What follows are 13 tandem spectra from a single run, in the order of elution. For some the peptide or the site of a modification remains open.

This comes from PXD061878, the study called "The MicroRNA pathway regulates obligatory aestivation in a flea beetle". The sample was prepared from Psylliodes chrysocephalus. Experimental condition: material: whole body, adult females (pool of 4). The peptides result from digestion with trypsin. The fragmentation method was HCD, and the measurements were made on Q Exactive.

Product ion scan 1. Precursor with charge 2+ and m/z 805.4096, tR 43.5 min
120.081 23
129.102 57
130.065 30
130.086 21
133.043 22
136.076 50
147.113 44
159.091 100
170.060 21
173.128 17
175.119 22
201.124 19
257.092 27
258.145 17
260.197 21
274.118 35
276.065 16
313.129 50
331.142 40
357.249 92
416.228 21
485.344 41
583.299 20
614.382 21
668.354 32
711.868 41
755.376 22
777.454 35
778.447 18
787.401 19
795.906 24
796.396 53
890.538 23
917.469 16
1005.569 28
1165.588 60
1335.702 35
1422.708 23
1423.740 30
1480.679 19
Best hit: WSGLC(+57.02)DLYEKPLK as its M+1 isotope, 99%
Modifications: carbamidomethylation on C5
Formula: C74H113N17O21S
Source protein: PCI domain-containing protein (PSYICH_LOCUS10605, A0A9P0GHI3)
Species: Psylliodes chrysocephalus
Order not fixed by the main ion series: none
Ions assigned:
mz,ion
159.09,imm W
357.25,y3
1165.59,y9
129.10,y1-H2O
796.40,precursor-NH3++
136.08,imm Y
313.13,b3-H2O
147.11,y1
485.34,y4
711.87,y12++
331.14,b3
1335.70,y11
777.45,y6
274.12,b2
668.35,y11++
1005.57,y8
795.91,precursor-H2O++
890.54,y7
1422.71,y12
133.04,imm C(cam)
130.09,y1-NH3
614.38,y5
260.20,y2
583.30,y9++
258.15,int(EK)
276.07,int(C(+57.02)D)

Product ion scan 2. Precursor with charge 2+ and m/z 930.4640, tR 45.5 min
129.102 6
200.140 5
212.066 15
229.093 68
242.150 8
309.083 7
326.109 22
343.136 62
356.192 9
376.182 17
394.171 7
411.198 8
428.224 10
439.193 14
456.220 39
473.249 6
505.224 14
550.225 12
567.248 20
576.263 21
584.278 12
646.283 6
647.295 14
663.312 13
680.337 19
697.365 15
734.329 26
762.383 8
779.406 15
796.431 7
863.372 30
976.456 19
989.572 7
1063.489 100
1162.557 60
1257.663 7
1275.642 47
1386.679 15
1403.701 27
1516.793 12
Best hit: NNNLQLVSIESAAENDK as its M+1 isotope, 99%
Modifications: none
Formula: C76H127N23O31
Source protein: C-type lectin domain-containing protein (PSYICH_LOCUS6389, A0A9P0CQZ1)
Species: Psylliodes chrysocephalus
Order not fixed by the main ion series: N15-K17
Ions assigned:
mz,ion
1063.49,y10
229.09,b2
343.14,b3
1162.56,y11
1275.64,y12
456.22,b4
863.37,y8
1403.70,y13
734.33,y7
326.11,b3-NH3
576.26,y5
567.25,b5-NH3
976.46,y9
680.34,b6-NH3
376.18,y3
779.41,b7-NH3
697.37,b6
1386.68,y13-NH3
212.07,b2-NH3
439.19,b4-NH3
647.30,y6
505.22,y4
584.28,b5
1516.79,y14
428.22,a4
356.19,int(NLQ)
242.15,int(LQ)
796.43,b7
129.10,y1-H2O

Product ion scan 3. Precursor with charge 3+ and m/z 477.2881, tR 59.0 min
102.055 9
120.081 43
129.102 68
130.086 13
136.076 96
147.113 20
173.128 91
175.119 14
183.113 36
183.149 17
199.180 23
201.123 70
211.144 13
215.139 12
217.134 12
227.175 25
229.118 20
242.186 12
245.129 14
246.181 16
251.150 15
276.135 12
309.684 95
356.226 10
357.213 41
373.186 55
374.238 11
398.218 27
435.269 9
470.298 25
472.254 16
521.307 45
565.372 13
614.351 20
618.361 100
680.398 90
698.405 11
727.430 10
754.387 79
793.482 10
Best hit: EVIKLDLPFQVK as its M+1 isotope, 99%
Modifications: none
Formula: C68H113N15O18
Source protein: RZZ complex subunit KNTC1/ROD C-terminal domain-containing protein (PSYICH_LOCUS7244, A0A9P0G801)
Species: Psylliodes chrysocephalus
Order not fixed by the main ion series: E1-V2, I3-K4, L5-D6
Ions assigned:
mz,ion
618.36,y5
309.68,y5++
680.40,b6-H2O
201.12,a2
129.10,y1-H2O
373.19,int(PFQ)
521.31,y4
120.08,imm F
357.21,y3-NH3
470.30,b4
147.11,y1
229.12,b2
183.15,int(LP-CO)
246.18,y2
472.25,int(PFQV)
245.13,int(PF)
130.09,y1-NH3
565.37,b5-H2O
211.14,int(LP)
217.13,int(PF-CO)
276.14,int(FQ)
242.19,int(IK)
374.24,y3
698.41,b6
356.23,y3-H2O
793.48,b7-H2O
102.06,a1

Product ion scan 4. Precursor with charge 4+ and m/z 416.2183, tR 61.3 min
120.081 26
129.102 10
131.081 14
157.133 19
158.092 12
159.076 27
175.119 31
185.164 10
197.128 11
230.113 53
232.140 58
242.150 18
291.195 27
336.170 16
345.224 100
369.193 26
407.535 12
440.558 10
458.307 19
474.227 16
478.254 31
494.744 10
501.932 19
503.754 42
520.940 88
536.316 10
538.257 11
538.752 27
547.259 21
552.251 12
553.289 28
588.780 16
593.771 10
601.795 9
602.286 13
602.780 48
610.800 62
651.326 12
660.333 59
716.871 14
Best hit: TGAIVDVPVGEQILGR and a calcium ion in place of two protons (+37.947 Da), position not fixed by the fragments, 90%
Source protein: ATP synthase subunit alpha (PSYICH_LOCUS15136, A0A9P0DC57)
Species: Psylliodes chrysocephalus
Ions assigned:
mz,ion
345.22,y3
610.80,y11++
660.33,y12++
232.14,y2
230.11,b3
503.75,y9++
175.12,y1
553.29,y10++
159.08,b2
458.31,y4
242.15,int(QI)
131.08,a2
716.87,y13++
602.29,y11-NH3++
158.09,y1-NH3
651.33,y12-H2O++
197.13,int(VP)
494.74,y9-H2O++
601.80,y11-H2O++

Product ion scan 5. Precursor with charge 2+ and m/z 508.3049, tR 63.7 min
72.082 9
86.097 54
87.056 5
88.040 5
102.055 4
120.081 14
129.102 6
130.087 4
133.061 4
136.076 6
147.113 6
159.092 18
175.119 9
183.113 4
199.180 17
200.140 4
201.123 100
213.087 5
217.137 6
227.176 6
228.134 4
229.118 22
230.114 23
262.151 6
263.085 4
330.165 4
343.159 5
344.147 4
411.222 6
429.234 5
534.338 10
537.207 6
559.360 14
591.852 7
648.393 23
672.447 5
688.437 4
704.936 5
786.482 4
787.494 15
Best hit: DLNIGTLLR as its M+1 isotope, 70%
Ions assigned:
mz,ion
201.12,a2
86.10,imm L/I
229.12,b2
199.18,int(LL-CO)
559.36,y5
175.12,y1
227.18,int(LL)
343.16,b3
88.04,a1
672.45,y6
87.06,imm N
200.14,int(LN-CO)
786.48,y7
228.13,int(LN)

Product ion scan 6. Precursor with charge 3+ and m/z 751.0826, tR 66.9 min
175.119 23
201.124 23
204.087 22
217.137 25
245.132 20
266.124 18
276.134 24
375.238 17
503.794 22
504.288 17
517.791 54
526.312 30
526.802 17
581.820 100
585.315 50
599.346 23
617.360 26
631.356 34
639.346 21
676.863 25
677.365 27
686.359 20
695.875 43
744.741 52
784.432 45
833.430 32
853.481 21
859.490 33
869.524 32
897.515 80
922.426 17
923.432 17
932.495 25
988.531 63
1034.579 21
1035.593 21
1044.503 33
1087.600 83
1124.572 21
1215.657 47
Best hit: RSILEANLHQVEIELESIR as its M+2 isotope, 99%
Modifications: none
Formula: C97H165N29O32
Source protein: Paramyosin (PSYICH_LOCUS13448, A0A9P0GES1)
Species: Psylliodes chrysocephalus
Order not fixed by the main ion series: R1-E5, A6-N7, I13-E14, L15-E16, S17-I18
Ions assigned:
mz,ion
581.82,b10++
1087.60,y9
897.52,b8
988.53,y8
517.79,b9++
744.74,precursor-NH3+++
1215.66,y10
784.43,b7
695.88,b12++
631.36,b11++
859.49,y7
869.52,a8
677.37,y11++ 13C
617.36,y5
676.86,y11++
201.12,int(SI)
175.12,y1
599.35,b5
1034.58,b9
266.12,int(HQ)
375.24,y3

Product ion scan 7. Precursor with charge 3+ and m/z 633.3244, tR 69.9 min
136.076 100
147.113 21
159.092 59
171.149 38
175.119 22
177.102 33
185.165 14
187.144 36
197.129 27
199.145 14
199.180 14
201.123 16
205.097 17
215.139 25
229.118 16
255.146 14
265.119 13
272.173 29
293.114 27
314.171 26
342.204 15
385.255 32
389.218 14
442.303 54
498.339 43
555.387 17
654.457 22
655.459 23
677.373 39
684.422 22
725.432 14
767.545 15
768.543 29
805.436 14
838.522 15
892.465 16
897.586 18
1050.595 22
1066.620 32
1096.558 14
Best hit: LAN(+0.98)GFNAIGFSQGGQFLR, 65%; else LANGFN(+0.98)AIGFSQGGQFLR, 15%
These differ only in where the modification sits.
Ions assigned, taking the likeliest candidate:
mz,ion
677.37,y6
175.12,y1
892.47,y8
805.44,y7
1096.56,y10

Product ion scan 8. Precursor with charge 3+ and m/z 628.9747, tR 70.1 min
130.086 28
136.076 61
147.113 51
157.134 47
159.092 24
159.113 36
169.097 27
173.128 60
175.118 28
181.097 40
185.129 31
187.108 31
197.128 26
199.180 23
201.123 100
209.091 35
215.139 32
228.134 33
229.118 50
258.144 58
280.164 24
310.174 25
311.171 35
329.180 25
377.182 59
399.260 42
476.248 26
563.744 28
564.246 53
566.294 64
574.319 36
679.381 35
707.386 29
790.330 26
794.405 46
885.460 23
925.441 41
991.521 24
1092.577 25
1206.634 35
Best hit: AGISLGPTMMMDIYQQK as its M+1 isotope, 90%
Modifications: none
Formula: C81H134N20O25S3
Source protein: Ku domain-containing protein (PSYICH_LOCUS2976, A0A9P0G8Q2)
Species: Psylliodes chrysocephalus
Order not fixed by the main ion series: A1-S4, L5-M10, Y14-Q16
Ions assigned:
mz,ion
566.29,y4
136.08,imm Y
258.14,y2-NH3
147.11,y1
794.41,y6
925.44,y7
311.17,b4-H2O
679.38,y5
130.09,y1-NH3
329.18,b4

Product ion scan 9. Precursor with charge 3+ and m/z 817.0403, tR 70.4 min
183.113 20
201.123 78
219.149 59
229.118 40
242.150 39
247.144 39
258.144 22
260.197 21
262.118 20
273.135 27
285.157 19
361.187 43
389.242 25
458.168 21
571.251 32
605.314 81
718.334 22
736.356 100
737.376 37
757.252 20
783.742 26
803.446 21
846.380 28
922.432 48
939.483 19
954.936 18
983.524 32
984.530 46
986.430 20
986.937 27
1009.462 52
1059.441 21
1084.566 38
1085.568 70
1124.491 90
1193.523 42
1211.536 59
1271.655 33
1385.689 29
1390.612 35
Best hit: EVLIHQTC(+57.02)DDIDSWMSELEK as its M+1 isotope, 90%
Modifications: carbamidomethylation on C8
Formula: C104H162N26O38S2
Source protein: Spectrin beta chain (PSYICH_LOCUS1264, A0A9P0CIG6)
Species: Psylliodes chrysocephalus
Order not fixed by the main ion series: E1-V2, L3-D10, S16-E17, L18-K20
Ions assigned:
mz,ion
736.36,y6
1124.49,y9
605.31,y5
201.12,a2
1211.54,b10
1009.46,y8
922.43,y7
1193.52,b10-H2O
229.12,b2
389.24,y3
258.14,y2-H2O
803.45,b7-H2O

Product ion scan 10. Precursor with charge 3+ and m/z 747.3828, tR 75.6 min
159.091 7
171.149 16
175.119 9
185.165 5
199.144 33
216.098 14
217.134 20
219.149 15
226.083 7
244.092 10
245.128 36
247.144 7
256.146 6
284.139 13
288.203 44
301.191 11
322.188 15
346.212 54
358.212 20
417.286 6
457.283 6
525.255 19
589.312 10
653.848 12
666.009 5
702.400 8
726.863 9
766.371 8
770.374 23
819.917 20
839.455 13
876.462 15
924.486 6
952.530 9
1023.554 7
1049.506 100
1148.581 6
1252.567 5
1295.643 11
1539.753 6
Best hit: NEPFIVSGGDDGVLHIWDLR as its M+1 isotope, 90%
Modifications: none
Formula: C101H151N27O31
Source protein: Glutamate-rich WD repeat-containing protein 1 (PSYICH_LOCUS1289, A0A9P0CE91)
Species: Psylliodes chrysocephalus
Order not fixed by the main ion series: N1-E2, P3-F4, G8-V13, W17-D18
Ions assigned:
mz,ion
288.20,y2
770.37,y14++
358.21,int(PFI)
819.92,y15++
876.46,y16++
216.10,a2
839.46,y6
589.31,y4
244.09,b2
952.53,y7
175.12,y1
726.86,y13++
702.40,y5
159.09,imm W
226.08,b2-H2O
1539.75,y14
457.28,int(PFIV)

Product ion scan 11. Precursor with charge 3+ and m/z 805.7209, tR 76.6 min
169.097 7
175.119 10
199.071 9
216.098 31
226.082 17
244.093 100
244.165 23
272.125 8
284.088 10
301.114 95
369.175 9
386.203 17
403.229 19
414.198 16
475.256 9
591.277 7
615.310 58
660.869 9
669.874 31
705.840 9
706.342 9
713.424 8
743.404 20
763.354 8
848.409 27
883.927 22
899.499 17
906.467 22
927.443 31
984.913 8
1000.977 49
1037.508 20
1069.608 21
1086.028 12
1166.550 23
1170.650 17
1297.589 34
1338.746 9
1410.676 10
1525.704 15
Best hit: NEGIFSAGLDIMEMYKPDVER as its M+1 isotope, 99%
Modifications: none
Formula: C105H164N26O35S2
Source protein: Enoyl-CoA delta isomerase 1, mitochondrial (PSYICH_LOCUS3937, A0A9P0CJ71)
Species: Psylliodes chrysocephalus
Order not fixed by the main ion series: N1-E2, G8-L9, P17-D18, V19-E20
Ions assigned:
mz,ion
244.09,b2
301.11,b3
615.31,y5
1000.98,y17++
1297.59,y10
927.44,y16++
216.10,a2
848.41,y14++
1166.55,y9
906.47,y7
883.93,y15++
1037.51,y8
743.40,y6
403.23,y3
386.20,y3-NH3
226.08,b2-H2O
414.20,b4
1525.70,y12
1086.03,y19++
1410.68,y11
284.09,b3-NH3
175.12,y1
706.34,y11++ 13C
705.84,y11++
763.35,y12++

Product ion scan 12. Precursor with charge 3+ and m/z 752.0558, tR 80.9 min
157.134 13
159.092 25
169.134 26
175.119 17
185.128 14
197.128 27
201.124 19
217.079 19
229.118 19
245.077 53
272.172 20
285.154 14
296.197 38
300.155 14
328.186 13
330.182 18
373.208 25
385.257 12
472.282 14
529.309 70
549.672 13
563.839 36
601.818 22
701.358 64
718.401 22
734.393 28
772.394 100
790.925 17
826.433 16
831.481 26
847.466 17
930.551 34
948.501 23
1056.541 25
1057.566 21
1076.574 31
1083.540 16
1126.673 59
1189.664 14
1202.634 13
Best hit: IDVAEQAVWALGNIAGDGPVTR as its M+2 isotope, 60%; else IDVAEQAVWALGN(+0.98)IAGDGPVTR as its M+1 isotope, 25%; else IDVAEQ(+0.98)AVWALGNIAGDGPVTR as its M+1 isotope, 5%
A deamidated peptide is hard to tell from a heavier isotope of the unmodified one.
Source protein: Importin subunit alpha (PSYICH_LOCUS3533, A0A9P0CNH0)
Species: Psylliodes chrysocephalus
Ions assigned, taking the likeliest candidate:
mz,ion
772.39,y8
529.31,y5
701.36,y7
159.09,imm W
1056.54,y11
229.12,b2
201.12,a2
175.12,y1
826.43,b8
1083.54,b10
300.16,int(VAE)
472.28,y4
285.15,int(LGN)
328.19,b3

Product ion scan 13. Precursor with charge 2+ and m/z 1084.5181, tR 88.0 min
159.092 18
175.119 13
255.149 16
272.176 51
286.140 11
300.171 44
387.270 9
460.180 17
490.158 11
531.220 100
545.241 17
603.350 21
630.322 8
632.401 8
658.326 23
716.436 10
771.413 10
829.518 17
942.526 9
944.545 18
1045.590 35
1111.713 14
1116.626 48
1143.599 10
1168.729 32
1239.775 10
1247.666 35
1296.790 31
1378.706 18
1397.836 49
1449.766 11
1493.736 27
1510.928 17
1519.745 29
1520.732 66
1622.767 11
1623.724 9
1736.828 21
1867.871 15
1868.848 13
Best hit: WLMNEDMMATDLLSEVIR as its M+1 isotope, 99%
Modifications: none
Formula: C93H151N23O30S3
Source protein: Transaldolase (PSYICH_LOCUS3816, A0A9P0G939)
Species: Psylliodes chrysocephalus
Order not fixed by the main ion series: W1-L2, S14-E15, V16-I17
Ions assigned:
mz,ion
272.18,a2
1116.63,y10
300.17,b2
1247.67,y11
1045.59,y9
1493.74,y13
603.35,y5
1736.83,y15
944.55,y8
1378.71,y12
159.09,imm W
829.52,y7
1867.87,y16
175.12,y1
1622.77,y14
490.16,int(MNED)
716.44,y6
387.27,y3